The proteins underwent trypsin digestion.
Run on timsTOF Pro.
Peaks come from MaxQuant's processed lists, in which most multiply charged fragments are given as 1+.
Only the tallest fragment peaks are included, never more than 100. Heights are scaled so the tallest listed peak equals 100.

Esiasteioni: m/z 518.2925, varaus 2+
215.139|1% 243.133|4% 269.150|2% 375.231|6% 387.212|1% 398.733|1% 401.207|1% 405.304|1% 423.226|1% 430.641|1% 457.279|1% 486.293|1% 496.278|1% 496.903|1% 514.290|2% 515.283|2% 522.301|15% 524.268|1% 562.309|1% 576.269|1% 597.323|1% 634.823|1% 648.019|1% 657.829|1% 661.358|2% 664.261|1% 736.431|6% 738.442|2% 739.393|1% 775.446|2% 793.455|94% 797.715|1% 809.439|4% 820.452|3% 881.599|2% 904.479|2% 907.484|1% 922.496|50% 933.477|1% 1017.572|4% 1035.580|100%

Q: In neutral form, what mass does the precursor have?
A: Multiplying (m/z − 1.00728) by 2 gives a neutral mass of 1034.570 Da.

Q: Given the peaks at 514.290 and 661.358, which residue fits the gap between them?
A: Peak-to-peak difference 147.068; matches phenylalanine (F), residue mass 147.068.

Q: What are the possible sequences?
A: IEGK[hydroxyisobutyryl]FSLR (confidence 0.90)

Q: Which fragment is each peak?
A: p (1035.580); y6 (793.455); y7 (922.496); y4 (522.301); y3 (375.231); y5 (736.431); b2 (243.133); y7-H2O (904.479); y6-H2O (775.446); b4 (514.290); b5 (661.358); a2 (215.139); b4-H2O (496.278); a4 (486.293)